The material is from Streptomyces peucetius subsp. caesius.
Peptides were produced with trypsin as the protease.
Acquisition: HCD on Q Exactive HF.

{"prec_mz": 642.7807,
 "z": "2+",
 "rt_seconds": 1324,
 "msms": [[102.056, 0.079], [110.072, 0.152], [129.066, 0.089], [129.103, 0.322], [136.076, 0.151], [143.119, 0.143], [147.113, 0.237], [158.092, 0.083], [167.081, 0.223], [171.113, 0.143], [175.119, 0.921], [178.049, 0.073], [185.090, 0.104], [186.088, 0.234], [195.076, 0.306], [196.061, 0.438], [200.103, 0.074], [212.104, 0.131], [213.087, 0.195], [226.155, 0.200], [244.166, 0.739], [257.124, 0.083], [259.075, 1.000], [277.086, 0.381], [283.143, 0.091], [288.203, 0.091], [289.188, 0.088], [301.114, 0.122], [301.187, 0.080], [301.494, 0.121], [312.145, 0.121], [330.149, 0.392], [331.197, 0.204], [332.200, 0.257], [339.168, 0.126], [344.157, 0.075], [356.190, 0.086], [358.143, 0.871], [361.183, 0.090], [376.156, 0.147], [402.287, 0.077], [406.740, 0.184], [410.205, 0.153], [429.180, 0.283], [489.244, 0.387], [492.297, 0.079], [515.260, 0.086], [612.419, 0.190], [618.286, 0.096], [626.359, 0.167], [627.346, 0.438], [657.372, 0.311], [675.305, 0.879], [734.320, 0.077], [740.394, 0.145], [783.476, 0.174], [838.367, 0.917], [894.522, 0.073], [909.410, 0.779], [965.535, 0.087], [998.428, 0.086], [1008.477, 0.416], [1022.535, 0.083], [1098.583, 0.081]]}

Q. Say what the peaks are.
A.
| m/z | ion |
|---|---|
| 175.119 | y1 +R |
| 361.183 | y3 +AD |
| 489.244 | y5 +GA |
| 618.286 | y6 +E |
| 675.305 | y7 +G |
| 838.367 | y8 +Y |
| 909.410 | y9 +A |
| 1008.477 | y10 +V |
| 277.086 | b2 +EM(ox) |
| 376.156 | b3 +V |
| 158.092 | y1-NH3 |
| 344.157 | y3-NH3 |
| 213.087 | b2-CH4SO |
| 259.075 | b2-H2O |
| 358.143 | b3-H2O |
| 429.180 | b4-H2O |
| 102.056 | a1 |
| 129.066 | internal GA |
| 143.119 | internal VA-CO |
| 171.113 | internal VA |
| 200.103 | internal GAA |
| 136.076 | Y immonium |

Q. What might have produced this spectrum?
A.
1. EM(ox)VAYGEGAADR 99%

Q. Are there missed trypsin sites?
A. None present.

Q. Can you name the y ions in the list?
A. y1, y3, y5, y6, y7, y8, y9 and y10.

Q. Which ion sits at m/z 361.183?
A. The annotation at m/z 361.183 is y3, which stands for the last 3 residues (ADR), charge 1+.